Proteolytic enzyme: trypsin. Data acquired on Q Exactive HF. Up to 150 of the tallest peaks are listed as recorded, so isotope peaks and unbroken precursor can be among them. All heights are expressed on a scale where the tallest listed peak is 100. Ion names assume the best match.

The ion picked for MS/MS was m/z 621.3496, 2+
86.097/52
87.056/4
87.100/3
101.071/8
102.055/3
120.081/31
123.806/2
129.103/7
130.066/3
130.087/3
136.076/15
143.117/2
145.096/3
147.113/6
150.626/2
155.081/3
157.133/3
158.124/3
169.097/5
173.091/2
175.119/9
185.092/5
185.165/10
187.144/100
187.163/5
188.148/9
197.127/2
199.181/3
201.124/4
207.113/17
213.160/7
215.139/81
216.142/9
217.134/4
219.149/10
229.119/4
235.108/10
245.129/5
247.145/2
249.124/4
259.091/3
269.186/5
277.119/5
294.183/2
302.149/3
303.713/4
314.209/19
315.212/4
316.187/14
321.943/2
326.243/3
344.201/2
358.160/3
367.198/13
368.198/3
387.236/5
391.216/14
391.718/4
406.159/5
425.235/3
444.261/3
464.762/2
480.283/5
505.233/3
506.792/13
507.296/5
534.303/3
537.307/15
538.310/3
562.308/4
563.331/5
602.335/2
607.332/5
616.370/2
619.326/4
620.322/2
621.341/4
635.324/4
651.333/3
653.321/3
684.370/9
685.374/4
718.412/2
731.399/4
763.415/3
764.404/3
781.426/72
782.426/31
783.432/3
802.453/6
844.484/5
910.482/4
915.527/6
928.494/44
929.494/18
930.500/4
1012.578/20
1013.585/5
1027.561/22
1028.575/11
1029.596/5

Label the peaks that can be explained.
147.113 -> y1+ | 367.198 -> y3+ | 480.283 -> y4+ | 537.307 -> y5+ | 684.370 -> y6+ | 781.426 -> y7+ | 391.216 -> y7++ | 928.494 -> y8+ | 1027.561 -> y9+ | 215.139 -> b2+ | 314.209 -> b3+ | 129.103 -> y1-H2O+ | 130.087 -> y1-NH3+ | 764.404 -> y7-NH3+ | 562.308 -> y10-NH3++ | 197.127 -> b2-H2O+ | 187.144 -> a2+ | 185.165 -> internal LV-CO | 213.160 -> internal LV | 217.134 -> internal FP-CO | 219.149 -> internal VF-CO | 245.129 -> internal FP | 247.145 -> internal VF | 302.149 -> internal PFG | 635.324 -> internal PFGIGY | 86.097 -> immonium L/I | 120.081 -> immonium F | 136.076 -> immonium Y | 87.100 -> immonium L/I isotope | 188.148 -> a2+ isotope | 216.142 -> b2+ isotope | 315.212 -> b3+ isotope | 368.198 -> y3+ isotope | 391.718 -> y7++ isotope | 538.310 -> y5+ isotope | 685.374 -> y6+ isotope | 782.426 -> y7+ isotope | 783.432 -> y7+ 2nd isotope | 929.494 -> y8+ isotope | 930.500 -> y8+ 2nd isotope

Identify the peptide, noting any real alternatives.
TLVFPFGIGYK
Estimated confidence: almost certain, 99%

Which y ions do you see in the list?
y1, y3, y4, y5, y6, y7, y8 and y9.